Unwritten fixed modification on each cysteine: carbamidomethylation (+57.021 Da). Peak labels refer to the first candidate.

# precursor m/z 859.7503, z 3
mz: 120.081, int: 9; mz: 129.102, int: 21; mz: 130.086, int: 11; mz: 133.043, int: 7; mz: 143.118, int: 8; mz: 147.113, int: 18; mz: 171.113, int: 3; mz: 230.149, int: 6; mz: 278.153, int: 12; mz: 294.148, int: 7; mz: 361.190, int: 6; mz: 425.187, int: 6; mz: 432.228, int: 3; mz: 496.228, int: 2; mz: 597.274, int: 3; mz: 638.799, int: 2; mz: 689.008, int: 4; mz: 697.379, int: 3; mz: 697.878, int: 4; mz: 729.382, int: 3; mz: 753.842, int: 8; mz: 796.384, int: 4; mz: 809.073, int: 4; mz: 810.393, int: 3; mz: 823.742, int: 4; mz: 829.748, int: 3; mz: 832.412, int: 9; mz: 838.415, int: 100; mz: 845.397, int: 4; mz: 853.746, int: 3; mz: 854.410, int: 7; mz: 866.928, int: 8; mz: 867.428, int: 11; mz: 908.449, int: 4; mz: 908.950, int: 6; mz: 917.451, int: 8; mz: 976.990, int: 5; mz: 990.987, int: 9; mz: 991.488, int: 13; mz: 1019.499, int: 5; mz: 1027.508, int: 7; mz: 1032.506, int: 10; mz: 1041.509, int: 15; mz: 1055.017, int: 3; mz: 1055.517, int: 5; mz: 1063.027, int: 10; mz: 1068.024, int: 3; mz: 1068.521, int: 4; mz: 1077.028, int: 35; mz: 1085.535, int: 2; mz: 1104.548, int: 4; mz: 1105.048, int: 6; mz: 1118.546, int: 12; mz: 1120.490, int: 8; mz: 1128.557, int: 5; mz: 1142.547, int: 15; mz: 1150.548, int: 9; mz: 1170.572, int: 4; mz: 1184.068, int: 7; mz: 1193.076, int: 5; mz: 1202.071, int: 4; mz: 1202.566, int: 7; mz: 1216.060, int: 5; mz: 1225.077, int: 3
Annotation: y1 (147.113) | y2 (294.148) | y3 (425.187) | y4 (496.228) | y5 (597.274) | y7 (845.397) | y12^2 (729.382) | b2 (171.113) | b10 (1120.490) | b11^2 (638.799) | b13^2 (753.842) | b14^2 (810.393) | b15^2 (866.928) | b16^2 (917.451) | b17^2 (990.987) | b18^2 (1041.509) | b19^2 (1077.028) | b20^2 (1142.547) | b21^2 (1216.060) | y1-18 (129.102) | y1-17 (130.086) | y2-64 (230.149) | y3-64 (361.190) | y4-64 (432.228) | y12-64^2 (697.379) | b16-18^2 (908.449) | b18-18^2 (1032.506) | b19-18^2 (1068.024) | b19-17^2 (1068.521) | a2 (143.118) | prec-64^3 (838.415) | prec-18^3 (853.746) | imm(F) (120.081) | imm(C(cam)) (133.043) | y12-64^2+i (697.878) | b15^2+i (867.428) | b16-18^2+i (908.950) | b17^2+i (991.488)
Rank 1: GLCTGCSRLDRTEIITFTAMM[Oxidation]K [60%]; else GLCTGCSRLDRTEIITFTAM[Oxidation]MK [40%]
Neutral mass: 2576.229 Da

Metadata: Proteins were digested with trypsin. The fragmentation method was HCD, and the measurements were made on Orbitrap Exploris 480.